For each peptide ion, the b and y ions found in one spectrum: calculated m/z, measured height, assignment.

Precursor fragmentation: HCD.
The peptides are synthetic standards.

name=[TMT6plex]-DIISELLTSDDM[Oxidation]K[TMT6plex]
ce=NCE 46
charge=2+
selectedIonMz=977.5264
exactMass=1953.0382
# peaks
{345.197, 100} "b1"
{376.276, 13} "y1"
{458.281, 44} "b2"
{523.311, 1} "y2"
{571.365, 25} "b3"
{658.397, 17} "b4"
{787.440, 30} "b5"
{900.524, 12} "b6"
{1013.608, 3} "b7"

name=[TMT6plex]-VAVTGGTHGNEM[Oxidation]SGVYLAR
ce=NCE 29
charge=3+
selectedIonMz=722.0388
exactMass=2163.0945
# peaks
{175.119, 54} "y1"
{246.156, 9} "y2"
{329.239, 19} "b1"
{359.240, 5} "y3"
{400.276, 23} "b2"
{476.774, 48} "b8²⁺"
{499.344, 22} "b3"
{505.285, 43} "b9²⁺"
{522.303, 14} "y4"
{562.307, 45} "b10²⁺"
{600.392, 12} "b4"
{621.372, 4} "y5"
{626.828, 47} "b11²⁺"
{657.413, 21} "b5"
{675.317, 31} "y12²⁺"
{678.393, 30} "y6"
{714.435, 36} "b6"
{765.425, 38} "y7"
{772.372, 14} "b14²⁺"
{815.482, 100} "b7"
{821.906, 17} "b15²⁺"
{903.438, 17} "b16²⁺"
{912.461, 17} "y8"
{918.439, 7} "y18²⁺"
{952.541, 11} "b8"
{959.980, 8} "b17²⁺"
{995.499, 11} "b18²⁺"
{1041.503, 21} "y9"
{1155.546, 14} "y10"
{1212.568, 44} "y11"

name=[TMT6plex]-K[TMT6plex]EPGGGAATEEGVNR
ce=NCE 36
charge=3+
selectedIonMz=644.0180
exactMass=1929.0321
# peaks
{175.119, 32} "y1"
{289.162, 6} "y2"
{294.218, 12} "b1²⁺"
{358.739, 100} "b2²⁺"
{407.265, 11} "b3²⁺"
{435.776, 16} "b4²⁺"
{445.252, 48} "y4"
{464.287, 20} "b5²⁺"
{492.798, 26} "b6²⁺"
{528.316, 41} "b7²⁺"
{563.835, 57} "b8²⁺"
{574.294, 35} "y5"
{587.428, 10} "b1"
{607.792, 9} "y13²⁺"
{614.359, 39} "b9²⁺"
{678.880, 87} "b10²⁺"
{703.337, 12} "y6"
{716.471, 20} "b2"
{743.401, 66} "b11²⁺"
{771.912, 94} "b12²⁺"
{804.385, 23} "y7"
{821.446, 24} "b13²⁺"
{875.422, 18} "y8"
{878.468, 32} "b14²⁺"
{946.459, 6} "y9"
{1003.480, 11} "y10"
{1060.502, 11} "y11"
{1117.523, 12} "y12"
{1214.576, 78} "y13"
{1227.710, 2} "b9"
{1343.619, 10} "y14"

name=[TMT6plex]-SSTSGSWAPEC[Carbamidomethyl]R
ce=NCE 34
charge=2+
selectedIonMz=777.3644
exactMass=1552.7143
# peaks
{175.119, 65} "y1"
{317.202, 36} "b1"
{335.150, 100} "y2"
{404.234, 25} "b2"
{464.192, 3} "y3"
{505.282, 16} "b3"
{561.245, 50} "y4"
{592.314, 18} "b4"
{632.282, 25} "y5"
{649.335, 32} "b5"
{736.367, 89} "b6"
{818.361, 14} "y6"
{905.393, 9} "y7"
{922.447, 46} "b7"
{962.415, 16} "y8"
{993.484, 36} "b8"
{1049.447, 20} "y9"
{1150.495, 12} "y10"
{1219.579, 8} "b10"
{1237.527, 18} "y11"
{1379.610, 13} "b11"

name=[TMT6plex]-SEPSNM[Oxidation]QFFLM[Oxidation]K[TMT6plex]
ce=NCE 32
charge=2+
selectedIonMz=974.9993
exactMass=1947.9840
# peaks
{317.202, 22} "b1"
{376.276, 35} "y1"
{446.245, 100} "b2"
{523.311, 12} "y2"
{543.298, 2} "b3"
{630.330, 8} "b4"
{636.395, 10} "y3"
{744.373, 15} "b5"
{752.380, 5} "y10²⁺"
{783.464, 10} "y4"
{891.408, 5} "b6"
{930.532, 10} "y5"
{1019.467, 5} "b7"
{1058.591, 5} "y6"
{1166.535, 8} "b8"
{1313.603, 8} "b9"
{1426.687, 5} "b10"
{1503.754, 8} "y10"

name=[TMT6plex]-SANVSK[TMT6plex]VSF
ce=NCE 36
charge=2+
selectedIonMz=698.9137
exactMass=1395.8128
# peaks
{166.086, 2} "y1"
{253.118, 3} "y2"
{317.202, 63} "b1"
{388.239, 43} "b2"
{502.282, 80} "b3"
{523.324, 100} "b6²⁺"
{572.858, 49} "b7²⁺"
{601.351, 48} "b4"
{616.374, 30} "b8²⁺"
{688.383, 26} "b5"
{709.445, 14} "y4"
{796.477, 33} "y5"
{895.545, 10} "y6"
{1009.588, 12} "y7"
{1080.625, 13} "y8"

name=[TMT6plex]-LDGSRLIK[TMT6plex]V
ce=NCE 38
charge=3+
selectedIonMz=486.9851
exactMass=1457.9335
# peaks
{343.254, 11} "b1"
{379.722, 30} "b5²⁺"
{458.281, 52} "b2"
{475.344, 48} "y2"
{492.806, 4} "b7²⁺"
{501.337, 100} "y7²⁺"
{515.303, 11} "b3"
{558.851, 11} "y8²⁺"
{588.428, 26} "y3"
{701.512, 19} "y4"

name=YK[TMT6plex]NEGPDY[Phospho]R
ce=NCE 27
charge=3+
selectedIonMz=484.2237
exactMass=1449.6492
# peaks
{175.119, 10} "y1"
{261.168, 4} "b2²⁺"
{315.618, 42} "y4²⁺"
{318.189, 31} "b3²⁺"
{344.129, 23} "y5²⁺"
{382.711, 17} "b4²⁺"
{411.221, 7} "b5²⁺"
{418.149, 26} "y2"
{465.671, 7} "y7²⁺"
{521.328, 79} "b2"
{533.176, 9} "y3"
{630.228, 61} "y4"
{635.371, 23} "b3"
{644.300, 16} "y8²⁺"
{687.250, 100} "y5"
{764.414, 9} "b4"
{816.292, 8} "y6"
{821.435, 12} "b5"
{930.335, 4} "y7"

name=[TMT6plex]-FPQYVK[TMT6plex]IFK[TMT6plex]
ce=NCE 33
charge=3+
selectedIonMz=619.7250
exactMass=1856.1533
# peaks
{376.276, 12} "y1"
{377.239, 45} "b1"
{497.347, 6} "y4²⁺"
{523.344, 8} "y2"
{546.881, 5} "y5²⁺"
{602.350, 4} "b3"
{611.373, 14} "b6²⁺"
{628.413, 7} "y6²⁺"
{636.428, 7} "y3"
{667.915, 9} "b7²⁺"
{692.442, 4} "y7²⁺"
{740.968, 100} "y8²⁺"
{765.413, 3} "b4"
{864.482, 3} "b5"
{993.686, 1} "y4"

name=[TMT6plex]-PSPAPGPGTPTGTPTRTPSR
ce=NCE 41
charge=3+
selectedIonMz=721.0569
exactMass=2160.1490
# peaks
{175.119, 38} "y1"
{359.204, 16} "y3"
{407.730, 6} "y7²⁺"
{414.255, 56} "b2"
{460.251, 12} "y4"
{582.345, 100} "b4"
{585.815, 22} "y11²⁺"
{713.376, 10} "y14²⁺"
{736.419, 48} "b6"
{790.413, 32} "y16²⁺"
{814.453, 6} "y7"
{825.932, 8} "y17²⁺"
{874.458, 21} "y18²⁺"
{890.493, 11} "b8"
{972.522, 11} "y9"
{991.541, 11} "b9"
{994.026, 15} "b19²⁺"
{1170.623, 6} "y11"

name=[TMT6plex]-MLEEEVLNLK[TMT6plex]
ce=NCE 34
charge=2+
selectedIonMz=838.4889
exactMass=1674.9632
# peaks
{361.211, 100} "b1"
{376.276, 100} "y1"
{474.295, 54} "b2"
{489.360, 56} "y2"
{603.337, 30} "b3"
{716.487, 76} "y4"
{732.380, 52} "b4"
{815.555, 45} "y5"
{861.423, 95} "b5"
{944.598, 34} "y6"
{960.491, 76} "b6"
{1073.575, 77} "b7"
{1187.618, 41} "b8"
{1202.683, 22} "y8"
{1300.702, 21} "b9"
{1315.767, 32} "y9"

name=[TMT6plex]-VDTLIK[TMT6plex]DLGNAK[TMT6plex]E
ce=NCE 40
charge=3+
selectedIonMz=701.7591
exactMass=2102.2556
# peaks
{329.239, 45} "b1"
{444.266, 100} "b2"
{505.318, 25} "y2"
{545.313, 33} "b3"
{564.873, 17} "b6²⁺"
{576.355, 21} "y3"
{622.387, 89} "b7²⁺"
{658.397, 45} "b4"
{666.898, 14} "y8²⁺"
{678.929, 9} "b8²⁺"
{690.398, 12} "y4"
{707.440, 9} "b9²⁺"
{723.440, 10} "y9²⁺"
{747.420, 37} "y5"
{764.461, 18} "b10²⁺"
{771.481, 21} "b5"
{779.982, 7} "y10²⁺"
{799.980, 8} "b11²⁺"
{830.506, 22} "y11²⁺"
{860.504, 43} "y6"
{888.019, 15} "y12²⁺"
{1243.766, 4} "b7"
{1332.789, 2} "y8"
{1445.873, 1} "y9"

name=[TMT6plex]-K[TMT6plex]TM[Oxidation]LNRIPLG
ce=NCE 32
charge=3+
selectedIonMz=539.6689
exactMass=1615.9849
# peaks
{189.123, 9} "y2"
{286.176, 100} "y3"
{294.218, 40} "b1²⁺"
{344.742, 25} "b2²⁺"
{399.260, 12} "y4"
{418.259, 26} "b3²⁺"
{474.801, 16} "b4²⁺"
{531.823, 15} "b5²⁺"
{555.361, 18} "y5"
{609.873, 13} "b6²⁺"
{666.415, 10} "b7²⁺"
{669.404, 13} "y6"
{782.488, 15} "y7"
{1030.571, 4} "y9"